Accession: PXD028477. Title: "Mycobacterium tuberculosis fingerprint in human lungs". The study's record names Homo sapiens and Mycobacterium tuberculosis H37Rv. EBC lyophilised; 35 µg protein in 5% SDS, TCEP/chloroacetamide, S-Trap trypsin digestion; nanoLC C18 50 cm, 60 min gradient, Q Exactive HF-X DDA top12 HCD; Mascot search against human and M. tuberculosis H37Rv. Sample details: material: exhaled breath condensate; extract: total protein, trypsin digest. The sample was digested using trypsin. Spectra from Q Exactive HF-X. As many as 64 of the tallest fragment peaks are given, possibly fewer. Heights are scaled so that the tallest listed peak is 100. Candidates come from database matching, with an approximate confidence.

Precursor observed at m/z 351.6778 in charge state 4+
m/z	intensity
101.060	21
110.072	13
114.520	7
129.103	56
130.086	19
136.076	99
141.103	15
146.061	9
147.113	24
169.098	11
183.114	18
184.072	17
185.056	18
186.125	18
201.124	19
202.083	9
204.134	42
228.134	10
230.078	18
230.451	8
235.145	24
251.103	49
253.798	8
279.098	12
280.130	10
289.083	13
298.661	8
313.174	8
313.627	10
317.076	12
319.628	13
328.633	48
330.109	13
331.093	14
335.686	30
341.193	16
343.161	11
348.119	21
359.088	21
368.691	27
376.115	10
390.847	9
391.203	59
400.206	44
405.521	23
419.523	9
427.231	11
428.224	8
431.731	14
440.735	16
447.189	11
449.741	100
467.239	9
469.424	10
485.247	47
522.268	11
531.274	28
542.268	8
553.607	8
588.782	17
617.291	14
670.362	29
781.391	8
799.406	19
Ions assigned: 147.113 y1, 204.134 y2, 341.193 y3, 428.224 y4, 485.247 y5, 670.362 y6, 335.686 y6++, 799.406 y7, 400.206 y7++, 449.741 y8++, 531.274 y9++, 588.782 y10++, 228.134 b2, 343.161 b3, 129.103 y1-H2O, 130.086 y1-NH3, 186.125 y2-H2O, 467.239 y5-H2O, 781.391 y7-H2O, 391.203 y7-H2O++, 440.735 y8-H2O++, 522.268 y9-H2O++, 202.083 internal-ND-CO, 230.078 internal-ND, 251.103 internal-DY-CO, 279.098 internal-DY, 110.072 imm H, 136.076 imm Y
Candidate: INDYVEK[Carbamidomethyl]GSHGK, probability 0.75; alternatively something unlisted, probability 0.25